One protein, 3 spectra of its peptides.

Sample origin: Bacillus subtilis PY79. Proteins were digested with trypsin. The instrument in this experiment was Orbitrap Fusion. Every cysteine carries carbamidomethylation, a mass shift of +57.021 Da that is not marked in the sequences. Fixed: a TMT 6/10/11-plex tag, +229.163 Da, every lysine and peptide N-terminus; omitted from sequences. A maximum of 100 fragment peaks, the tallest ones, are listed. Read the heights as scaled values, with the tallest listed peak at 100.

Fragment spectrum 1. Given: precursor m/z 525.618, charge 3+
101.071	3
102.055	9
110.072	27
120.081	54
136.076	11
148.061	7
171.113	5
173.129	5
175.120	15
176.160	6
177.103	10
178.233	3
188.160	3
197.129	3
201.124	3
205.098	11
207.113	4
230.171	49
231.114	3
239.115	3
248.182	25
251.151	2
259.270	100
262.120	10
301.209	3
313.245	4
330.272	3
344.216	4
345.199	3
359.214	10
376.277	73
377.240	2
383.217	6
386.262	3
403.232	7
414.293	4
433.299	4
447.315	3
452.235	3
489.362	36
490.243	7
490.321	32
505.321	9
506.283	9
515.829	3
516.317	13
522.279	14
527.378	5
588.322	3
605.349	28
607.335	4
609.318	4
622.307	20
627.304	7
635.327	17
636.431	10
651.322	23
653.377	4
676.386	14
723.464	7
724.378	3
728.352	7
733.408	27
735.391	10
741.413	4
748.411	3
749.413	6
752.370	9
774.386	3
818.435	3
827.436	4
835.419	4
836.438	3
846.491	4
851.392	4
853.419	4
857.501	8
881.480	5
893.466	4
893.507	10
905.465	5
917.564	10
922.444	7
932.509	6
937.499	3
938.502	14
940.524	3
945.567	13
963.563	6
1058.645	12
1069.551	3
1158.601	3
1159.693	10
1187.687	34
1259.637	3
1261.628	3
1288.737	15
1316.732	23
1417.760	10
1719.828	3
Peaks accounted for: 175.120 y1 +R; 403.232 y3 +VE; 516.317 y4 +L; 653.377 y5 +H; 827.436 y7 +SS; 940.524 y8 +L; 377.240 b1 +F; 506.283 b2 +E; 635.327 b3 +E; 748.411 b4 +L; 607.335 a3; 102.055 E immonium; 110.072 H immonium; 120.081 F immonium; 230.171 cleaved tag
Suggested sequence: FEELSSHLVER [near certain]
Likely also present: EYETTSFLK (3+, m/z 525.96): 376.277 y1; 489.362 y2; 522.279 b2; 636.431 y3; 651.322 b3; 723.464 y4; 752.370 b4; 853.419 b5

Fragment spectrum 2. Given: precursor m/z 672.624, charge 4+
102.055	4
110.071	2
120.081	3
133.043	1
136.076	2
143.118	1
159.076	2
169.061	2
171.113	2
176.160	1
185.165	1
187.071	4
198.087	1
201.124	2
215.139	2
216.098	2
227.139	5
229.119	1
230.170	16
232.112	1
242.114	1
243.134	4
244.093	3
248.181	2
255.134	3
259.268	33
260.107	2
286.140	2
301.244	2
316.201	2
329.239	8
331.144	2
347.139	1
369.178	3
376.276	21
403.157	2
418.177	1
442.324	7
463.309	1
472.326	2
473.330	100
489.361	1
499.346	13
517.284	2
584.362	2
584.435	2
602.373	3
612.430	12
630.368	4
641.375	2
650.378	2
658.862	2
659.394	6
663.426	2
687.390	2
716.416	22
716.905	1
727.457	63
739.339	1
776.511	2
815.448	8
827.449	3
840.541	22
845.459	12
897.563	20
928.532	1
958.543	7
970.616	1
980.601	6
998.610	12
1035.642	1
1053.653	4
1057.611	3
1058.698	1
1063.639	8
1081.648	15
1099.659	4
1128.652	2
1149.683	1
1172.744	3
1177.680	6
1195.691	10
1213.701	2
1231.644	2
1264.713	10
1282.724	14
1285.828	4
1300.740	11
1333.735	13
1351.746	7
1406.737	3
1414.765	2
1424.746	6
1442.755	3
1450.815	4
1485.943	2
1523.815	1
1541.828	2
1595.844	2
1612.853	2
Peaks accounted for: 376.276 y1 +K; 473.330 y2 +P; 602.373 y3 +E; 659.394 y4 +G; 716.416 y5 +G; 845.459 y6 +E; 958.543 y7 +L; 1057.611 y8 +V; 1128.652 y9 +A; 329.239 b1 +V; 442.324 b2 +I; 499.346 b3 +G; 612.430 b4 +I; 727.457 b5 +D; 840.541 b6 +L; 897.563 b7 +G; 998.610 b8 +T; 1099.659 b9 +T; 1213.701 b10 +N; 1300.740 b11 +S; 584.362 y3-H2O; 827.449 y6-H2O; 980.601 b8-H2O; 1081.648 b9-H2O; 1195.691 b10-H2O; 1282.724 b11-H2O; 1442.755 b12-H2O; 1541.828 b13-H2O; 1612.853 b14-H2O; 301.244 a1; 584.435 a4; 970.616 a8; 143.118 internal IG-CO; 159.076 internal GT; 169.061 internal EG-H2O; 171.113 internal IG; 187.071 internal EG; 198.087 internal TN-H2O; 201.124 internal ID-CO; 215.139 internal LE-CO; 216.098 internal TN; 229.119 internal ID; 232.112 internal CV-CO; 243.134 internal LE; 244.093 internal EGG; 260.107 internal CV; 286.140 internal GID; 331.144 internal CVA; 347.139 internal SCV; 418.177 internal SCVA; 102.055 E immonium; 133.043 C(cam) immonium; 230.170 cleaved tag
Suggested sequence: VIGIDLGTTNSCVAVLEGGEPK [near certain]

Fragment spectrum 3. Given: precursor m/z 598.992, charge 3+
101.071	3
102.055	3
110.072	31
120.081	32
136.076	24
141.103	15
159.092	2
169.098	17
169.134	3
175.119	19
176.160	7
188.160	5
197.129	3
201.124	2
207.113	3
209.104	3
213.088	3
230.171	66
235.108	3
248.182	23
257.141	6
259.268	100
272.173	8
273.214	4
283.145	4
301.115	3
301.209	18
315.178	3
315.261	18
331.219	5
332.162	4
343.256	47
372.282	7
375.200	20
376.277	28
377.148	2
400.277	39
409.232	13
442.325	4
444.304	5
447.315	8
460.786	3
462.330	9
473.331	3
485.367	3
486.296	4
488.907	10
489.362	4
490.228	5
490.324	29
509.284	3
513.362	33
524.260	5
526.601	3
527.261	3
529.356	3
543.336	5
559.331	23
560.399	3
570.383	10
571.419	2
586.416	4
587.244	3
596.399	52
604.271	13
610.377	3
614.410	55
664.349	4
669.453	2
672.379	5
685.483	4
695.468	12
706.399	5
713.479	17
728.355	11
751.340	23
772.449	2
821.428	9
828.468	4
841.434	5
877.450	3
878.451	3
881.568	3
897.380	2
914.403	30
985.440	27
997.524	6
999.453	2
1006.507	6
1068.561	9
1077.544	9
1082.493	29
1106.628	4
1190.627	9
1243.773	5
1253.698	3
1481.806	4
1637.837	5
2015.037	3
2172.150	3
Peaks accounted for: 175.119 y1 +R; 375.200 y3 +AE; 490.228 y4 +D; 604.271 y5 +N; 751.340 y6 +F; 914.403 y7 +Y; 985.440 y8 +A; 1082.493 y9 +P; 301.209 b1 +A; 400.277 b2 +V; 513.362 b3 +I; 614.410 b4 +T; 713.479 b5 +V; 881.568 b7 +PA; 587.244 y5-NH3; 897.380 y7-NH3; 596.399 b4-H2O; 695.468 b5-H2O; 273.214 a1; 372.282 a2; 485.367 a3; 586.416 a4; 685.483 a5; 301.115 internal NDA; 332.162 internal PAY; 377.148 internal FND; 102.055 E immonium; 120.081 F immonium; 136.076 Y immonium; 230.171 cleaved tag
Suggested sequence: AVITVPAYFNDAER [near certain]

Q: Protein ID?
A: Chaperone protein DnaK (dnaK, P17820).

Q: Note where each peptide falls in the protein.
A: VIGIDLGTTNSCVAVLEGGEPK (4-25), AVITVPAYFNDAER (112-125), FEELSSHLVER (275-285).

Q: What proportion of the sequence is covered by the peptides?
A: That is 47 of 611 residues, so 8%.